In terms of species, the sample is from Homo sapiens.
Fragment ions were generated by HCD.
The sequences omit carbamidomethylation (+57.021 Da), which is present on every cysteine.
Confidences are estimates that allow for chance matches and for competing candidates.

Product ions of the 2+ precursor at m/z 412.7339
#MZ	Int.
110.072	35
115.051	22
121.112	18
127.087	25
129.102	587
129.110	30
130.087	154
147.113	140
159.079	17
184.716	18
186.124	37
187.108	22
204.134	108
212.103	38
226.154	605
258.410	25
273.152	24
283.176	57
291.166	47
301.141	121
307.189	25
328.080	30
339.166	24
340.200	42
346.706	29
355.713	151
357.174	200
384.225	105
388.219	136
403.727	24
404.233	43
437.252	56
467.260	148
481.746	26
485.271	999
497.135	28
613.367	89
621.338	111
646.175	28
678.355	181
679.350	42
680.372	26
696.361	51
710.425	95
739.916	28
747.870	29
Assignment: GGPKPPSGK
Confidence in the match: 0.99
Alternative assignments: none
Calculated mass: 823.4552 Da
Bond coverage: 8 of 8
Taxon: Homo sapiens
Matched peaks: b2 = 115.051 | y1-H2O = 129.102 | y1-NH3 = 130.087 | y1 = 147.113 | y2-H2O = 186.124 | y2-NH3 = 187.108 | y2 = 204.134 | b3 = 212.103 | internal PK = 226.154 | y3-H2O = 273.152 | internal GPK = 283.176 | y3 = 291.166 | y6 2+ = 307.189 | internal PPSG = 339.166 | b4 = 340.200 | y7-H2O 2+ = 346.706 | y7 2+ = 355.713 | y8 2+ = 384.225 | y4 = 388.219 | p-H2O 2+ = 403.727 | b5 = 437.252 | y5-H2O = 467.260 | y5 = 485.271 | y6 = 613.367 | b7 = 621.338 | b8 = 678.355 | y7 = 710.425